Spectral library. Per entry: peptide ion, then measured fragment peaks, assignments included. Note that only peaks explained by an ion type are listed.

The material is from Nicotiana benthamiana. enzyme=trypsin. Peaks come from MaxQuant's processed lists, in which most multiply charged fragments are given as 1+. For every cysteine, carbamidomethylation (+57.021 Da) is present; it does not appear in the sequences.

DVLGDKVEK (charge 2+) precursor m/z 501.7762
mz 102.0549 intensity 38 Imm-E; mz 129.1022 intensity 371 y1-H2O; mz 130.0862 intensity 64 y1-NH3; mz 147.1128 intensity 130 y1; mz 187.1077 intensity 714 a2;
mz 215.1026 intensity 344 b2; mz 258.1446 intensity 47 y2-H2O; mz 276.1549 intensity 32 y2; mz 386.2150 intensity 95 y7-NH3^2; mz 400.2192 intensity 42 internal-GDKV;
mz 414.2349 intensity 31 internal-LGDK; mz 618.3487 intensity 55 y5; mz 675.3661 intensity 463 y6; mz 788.4515 intensity 999 y7; mz 856.4419 intensity 32 b8;
mz 887.5206 intensity 43 y8
P(correct): 0.99

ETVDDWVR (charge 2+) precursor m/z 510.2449
mz 102.0547 intensity 89 a1; mz 159.0917 intensity 47 Imm-W; mz 175.1187 intensity 305 y1; mz 203.1025 intensity 103 a2; mz 213.0867 intensity 150 b2-H2O;
mz 231.0973 intensity 82 b2; mz 274.1872 intensity 121 y2; mz 312.1550 intensity 47 b3-H2O; mz 460.2661 intensity 278 y3; mz 575.2922 intensity 352 y4;
mz 672.3022 intensity 71 y5-H2O; mz 690.3195 intensity 999 y5; mz 789.3878 intensity 435 y6; mz 890.4352 intensity 54 y7
P(correct): 0.99

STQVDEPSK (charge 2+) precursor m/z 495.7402
mz 101.0708 intensity 549 Imm-Q; mz 102.0549 intensity 56 Imm-E; mz 129.1022 intensity 319 y1-H2O; mz 147.1126 intensity 356 y1; mz 161.0917 intensity 507 a2;
mz 171.0763 intensity 366 b2-H2O; mz 189.0869 intensity 493 b2; mz 212.1030 intensity 82 internal-TQ-H2O; mz 216.1342 intensity 105 y2-H2O; mz 230.1135 intensity 358 internal-TQ;
mz 234.1447 intensity 505 y2; mz 245.0775 intensity 92 internal-DE; mz 299.1349 intensity 208 b3-H2O; mz 313.1866 intensity 68 y3-H2O; mz 317.1451 intensity 94 b3;
mz 331.1977 intensity 934 y3; mz 442.2306 intensity 184 y4-H2O; mz 452.2244 intensity 109 y8^2; mz 460.2402 intensity 157 y4; mz 575.2665 intensity 545 y5;
mz 674.3346 intensity 999 y6; mz 784.3837 intensity 568 y7-H2O; mz 785.3686 intensity 436 y7-NH3; mz 802.3955 intensity 726 y7
P(correct): 0.99

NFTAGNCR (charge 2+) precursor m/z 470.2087
mz 112.0869 intensity 54 Imm-R-NH3; mz 120.0807 intensity 262 Imm-F; mz 157.1083 intensity 82 y1-H2O; mz 175.1188 intensity 211 y1; mz 234.1235 intensity 571 a2;
mz 245.0919 intensity 54 b2-NH3; mz 262.1187 intensity 121 b2; mz 506.2132 intensity 326 y4; mz 560.2214 intensity 115 y5-NH3; mz 577.2504 intensity 546 y5;
mz 678.2973 intensity 999 y6
P(correct): 0.98

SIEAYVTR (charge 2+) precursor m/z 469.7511
mz 102.0548 intensity 43 Imm-E; mz 136.0756 intensity 144 Imm-Y; mz 173.1283 intensity 999 a2; mz 175.1189 intensity 117 y1; mz 201.1233 intensity 256 b2;
mz 269.6529 intensity 27 y4^2; mz 276.1668 intensity 57 y2; mz 330.1660 intensity 31 b3; mz 375.2345 intensity 73 y3; mz 538.2979 intensity 137 y4;
mz 609.3349 intensity 309 y5; mz 720.3653 intensity 77 y6-H2O; mz 738.3771 intensity 975 y6
P(correct): 0.99